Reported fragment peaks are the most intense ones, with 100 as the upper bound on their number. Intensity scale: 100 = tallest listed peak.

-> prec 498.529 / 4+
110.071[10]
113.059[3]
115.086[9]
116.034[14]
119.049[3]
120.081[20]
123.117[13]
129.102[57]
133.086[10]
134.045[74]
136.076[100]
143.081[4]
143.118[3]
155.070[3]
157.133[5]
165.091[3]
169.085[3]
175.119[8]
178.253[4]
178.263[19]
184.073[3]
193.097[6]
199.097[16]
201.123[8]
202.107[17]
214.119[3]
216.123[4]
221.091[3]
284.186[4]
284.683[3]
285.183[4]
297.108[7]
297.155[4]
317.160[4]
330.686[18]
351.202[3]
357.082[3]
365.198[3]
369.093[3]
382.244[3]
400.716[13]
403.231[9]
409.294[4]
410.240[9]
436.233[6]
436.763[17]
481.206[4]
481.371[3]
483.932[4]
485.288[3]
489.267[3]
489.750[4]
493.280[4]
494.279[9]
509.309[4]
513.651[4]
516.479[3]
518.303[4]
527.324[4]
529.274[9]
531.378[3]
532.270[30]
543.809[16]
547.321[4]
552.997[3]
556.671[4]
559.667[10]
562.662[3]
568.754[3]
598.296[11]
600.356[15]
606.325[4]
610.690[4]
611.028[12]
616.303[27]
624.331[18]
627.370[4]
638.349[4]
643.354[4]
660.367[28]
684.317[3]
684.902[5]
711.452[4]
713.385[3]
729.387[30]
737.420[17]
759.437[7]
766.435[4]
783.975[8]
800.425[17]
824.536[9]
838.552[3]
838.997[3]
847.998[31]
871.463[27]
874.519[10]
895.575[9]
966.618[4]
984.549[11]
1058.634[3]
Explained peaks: 134.045 = y1 +D | 297.108 = y2 +Y | 529.274 = b5 | 616.303 = b6 +S | 729.387 = b7 +L | 365.198 = b7^2 | 800.425 = b8 +A | 400.716 = b8^2 | 871.463 = b9 +A | 436.233 = b9^2 | 984.549 = b10 +L | 783.975 = b16^2 | 847.998 = b18^2 +AG | 116.034 = y1-18 | 598.296 = b6-18 | 838.997 = b18-18^2 | 214.119 = int AAA | 136.076 = imm Y
Ranked matches: {"ERSGVSLAALKKALAAAGYD": "very likely, 90%"}
PTMs: none
Molecular formula: C87H147N25O28
Theoretical neutral mass: 1990.0847 Da
Share of listed intensity explained: 39%
Bonds covered: 9 of 19
Measured neutral mass: 1990.087 Da
Order taken from the database: E1-V5, K11-A16, A17-G18

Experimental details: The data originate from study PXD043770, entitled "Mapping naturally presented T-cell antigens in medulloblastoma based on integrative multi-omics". The sample was obtained from Homo sapiens. The peptides went into the measurement without being digested by a protease. The fragmentation method was HCD, and the measurements were made on Orbitrap Fusion Lumos.